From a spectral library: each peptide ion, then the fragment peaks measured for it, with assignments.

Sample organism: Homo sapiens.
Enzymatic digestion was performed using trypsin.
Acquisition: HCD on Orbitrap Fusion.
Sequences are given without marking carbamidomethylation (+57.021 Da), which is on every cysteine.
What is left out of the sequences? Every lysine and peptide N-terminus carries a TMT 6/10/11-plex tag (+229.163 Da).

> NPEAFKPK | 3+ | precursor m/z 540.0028
120.080	4.3 <F immonium>
125.109	2.5
148.353	2.8
157.060	4.5
173.149	8.3
175.156	4.9
186.094	3.1
186.154	5.4
188.160	7.4
226.271	18.8
227.102	6.3
229.166	4.1
230.170	100.0 <intact tag>
247.195	3.6
248.180	4.4
298.140	4.9 <internal PEA>
299.189	3.1
299.954	2.9
316.218	20.4 <a1>
318.212	4.3
330.271	4.5
344.213	62.5 <b1>
345.212	4.6
374.737	5.8
376.273	16.1 <y1>
377.284	5.3
415.797	3.0 <y3²⁺>
455.316	5.5 <y2-H2O>
473.328	68.3 <y2>
489.333	5.7 <y4²⁺>
524.849	9.6 <y5²⁺>
534.320	3.8
559.338	11.0
570.310	5.0 <b3>
573.349	6.2
573.843	3.8
637.896	58.8 <y7²⁺>
641.346	9.8 <b4>
694.917	9.0
695.422	11.0
722.429	4.2
722.929	6.6
730.439	10.8
730.937	37.0
731.438	46.2
788.420	8.0 <b5>
802.470	10.1 <internal PEAFK>
805.444	5.9
891.562	5.1
988.541	6.0
992.549	3.3
1102.647	3.7
1117.656	8.6
1119.669	9.6
1303.744	11.0
1309.773	6.0
Probability correct: 99%